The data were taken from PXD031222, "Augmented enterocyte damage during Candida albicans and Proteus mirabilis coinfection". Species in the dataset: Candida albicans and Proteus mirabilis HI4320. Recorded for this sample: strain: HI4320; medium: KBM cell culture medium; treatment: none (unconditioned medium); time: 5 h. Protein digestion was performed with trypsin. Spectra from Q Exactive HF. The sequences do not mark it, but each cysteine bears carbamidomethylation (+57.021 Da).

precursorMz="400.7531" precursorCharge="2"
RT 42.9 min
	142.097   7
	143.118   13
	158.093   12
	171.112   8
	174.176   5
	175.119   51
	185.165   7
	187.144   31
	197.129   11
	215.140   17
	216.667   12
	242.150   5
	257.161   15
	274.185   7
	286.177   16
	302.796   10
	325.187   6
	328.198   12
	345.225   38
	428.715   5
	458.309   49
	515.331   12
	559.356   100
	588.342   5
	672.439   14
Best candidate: GAITIAVR
Certainty: 99%
PTMs: none
Formula: C35H65N11O10
Theoretical neutral mass: 799.4916 Da
Error: +0.1 ppm
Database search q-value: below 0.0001
Protein match: Pyruvate dehydrogenase E1 component (aceE, B4F0Y8)
Protein positions: 242-249
Order not shown by the fragments: G1-A2
Assignments: 143.118: internal-AV-CO, 158.093: y1-NH3, 171.112: internal-AV, 175.119: y1, 187.144: internal-IT-CO, 197.129: internal-IT-H2O, 215.140: internal-IT, 242.150: b3, 257.161: y2-NH3, 274.185: y2, 286.177: internal-AIT, 325.187: b4-H2O, 328.198: y3-NH3, 345.225: y3, 458.309: y4, 559.356: y5, 672.439: y6